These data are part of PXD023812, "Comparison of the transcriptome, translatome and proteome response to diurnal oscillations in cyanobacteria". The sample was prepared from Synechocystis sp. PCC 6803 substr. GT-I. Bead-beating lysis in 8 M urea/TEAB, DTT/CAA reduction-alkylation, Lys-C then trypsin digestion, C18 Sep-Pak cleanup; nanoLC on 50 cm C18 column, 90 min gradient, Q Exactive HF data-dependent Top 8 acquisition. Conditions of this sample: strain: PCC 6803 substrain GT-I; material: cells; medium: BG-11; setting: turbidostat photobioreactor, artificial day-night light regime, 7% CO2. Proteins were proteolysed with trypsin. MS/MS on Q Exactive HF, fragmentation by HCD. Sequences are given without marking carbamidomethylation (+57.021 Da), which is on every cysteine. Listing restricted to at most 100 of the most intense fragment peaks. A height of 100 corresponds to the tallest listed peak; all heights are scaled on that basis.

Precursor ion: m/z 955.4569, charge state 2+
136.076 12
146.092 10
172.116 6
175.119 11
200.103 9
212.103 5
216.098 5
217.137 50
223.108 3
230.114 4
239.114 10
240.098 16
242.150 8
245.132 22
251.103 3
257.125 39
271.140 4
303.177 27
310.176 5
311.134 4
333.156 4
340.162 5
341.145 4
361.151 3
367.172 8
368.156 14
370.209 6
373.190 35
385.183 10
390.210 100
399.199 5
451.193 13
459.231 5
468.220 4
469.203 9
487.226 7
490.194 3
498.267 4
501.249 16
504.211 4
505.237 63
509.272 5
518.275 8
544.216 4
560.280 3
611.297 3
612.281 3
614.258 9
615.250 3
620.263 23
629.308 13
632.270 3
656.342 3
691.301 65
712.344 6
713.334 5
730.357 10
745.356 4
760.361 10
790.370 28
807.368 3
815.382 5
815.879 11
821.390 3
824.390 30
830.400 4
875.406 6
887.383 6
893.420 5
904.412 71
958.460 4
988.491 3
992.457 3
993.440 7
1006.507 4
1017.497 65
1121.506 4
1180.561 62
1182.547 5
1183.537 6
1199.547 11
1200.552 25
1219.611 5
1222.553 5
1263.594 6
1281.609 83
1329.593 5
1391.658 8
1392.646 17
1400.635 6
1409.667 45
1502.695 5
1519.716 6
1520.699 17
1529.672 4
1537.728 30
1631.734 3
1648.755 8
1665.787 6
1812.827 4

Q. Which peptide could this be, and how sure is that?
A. MIQQQTYLNVADN(+0.98)SGAR
Estimated probability: 99%

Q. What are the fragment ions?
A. immonium Y (136.076); y1 (175.119); internal QT-H2O (212.103); internal SGA (216.098); a2 (217.137); internal QT (230.114); internal IQ (242.150); b2 (245.132); internal QQ (257.125); y3 (303.177); internal IQQ (370.209); b3 (373.190); internal QQQ (385.183); y4 (390.210); y5-H2O (487.226); internal IQQQ (498.267); b4 (501.249); y5 (505.237); b5-H2O (611.297); b5-NH3 (612.281); y6 (620.263); b5 (629.308); y7 (691.301); b6-H2O (712.344); b6-NH3 (713.334); b6 (730.357); y14-H2O^2 (760.361); y8 (790.370); y15-H2O^2 (824.390); b7-H2O (875.406); y9-NH3 (887.383); b7 (893.420); y9 (904.412); b8-H2O (988.491); b8 (1006.507); y10 (1017.497); y11 (1180.561); b10 (1219.611); y12-H2O (1263.594); y12 (1281.609); y13-H2O (1391.658); y13-NH3 (1392.646); y13 (1409.667); b13-H2O (1502.695); y14-H2O (1519.716); b13 (1520.699); y14 (1537.728); y15-NH3 (1648.755); y15 (1665.787)

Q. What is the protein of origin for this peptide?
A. Large ribosomal subunit protein uL14 (rplN, P73310), residues 1 to 17.

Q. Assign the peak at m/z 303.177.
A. The signal at m/z 303.177 corresponds to y3, namely the last 3 residues (GAR), charge 1+.

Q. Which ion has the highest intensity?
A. m/z 390.210 corresponds to y4, i.e. the last 4 residues (SGAR), charge 1+.

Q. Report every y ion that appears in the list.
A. y1, y3, y4, y5, y6, y7, y8, y9, y10, y11, y12, y13, y14 and y15.